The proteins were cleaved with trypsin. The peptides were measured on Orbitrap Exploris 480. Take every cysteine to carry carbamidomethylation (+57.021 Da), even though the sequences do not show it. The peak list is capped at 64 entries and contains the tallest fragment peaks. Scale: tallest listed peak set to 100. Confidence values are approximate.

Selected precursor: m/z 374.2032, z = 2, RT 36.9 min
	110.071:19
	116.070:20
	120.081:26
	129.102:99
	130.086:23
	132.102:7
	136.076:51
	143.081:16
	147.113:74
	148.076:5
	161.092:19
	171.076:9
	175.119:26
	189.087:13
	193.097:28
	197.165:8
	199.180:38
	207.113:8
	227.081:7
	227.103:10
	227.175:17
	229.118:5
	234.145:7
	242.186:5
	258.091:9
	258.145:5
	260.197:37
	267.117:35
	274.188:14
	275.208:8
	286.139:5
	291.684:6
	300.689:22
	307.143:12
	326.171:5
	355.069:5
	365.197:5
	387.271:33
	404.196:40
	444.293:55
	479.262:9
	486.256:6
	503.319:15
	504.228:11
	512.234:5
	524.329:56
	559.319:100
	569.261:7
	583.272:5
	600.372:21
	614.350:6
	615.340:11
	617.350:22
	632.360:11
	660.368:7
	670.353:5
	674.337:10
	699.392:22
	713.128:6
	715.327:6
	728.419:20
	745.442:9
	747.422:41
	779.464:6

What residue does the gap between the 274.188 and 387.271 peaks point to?
The interval measures 113.083 and matches leucine or isoleucine (L/I), residue mass 113.084.

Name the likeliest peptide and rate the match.
#1 STDGLVR 99%

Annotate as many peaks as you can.
y(1) = 175.119, y(2) = 274.188, y(3) = 387.271, y(4) = 444.293, y(5) = 559.319, y(6) = 660.368, b(2) = 189.087, b(2)-H2O = 171.076, a(2) = 161.092, prec-H2O^2 = 365.197, int(DGL) = 286.139

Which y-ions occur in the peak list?
y1, y2, y3, y4, y5 and y6.

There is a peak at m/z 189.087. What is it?
That's b(2) at m/z 189.087, in other words the first 2 residues (ST), charge 1+.

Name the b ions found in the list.
b2.

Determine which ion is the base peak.
m/z 559.319, ion y(5), the last 5 residues (DGLVR), charge 1+.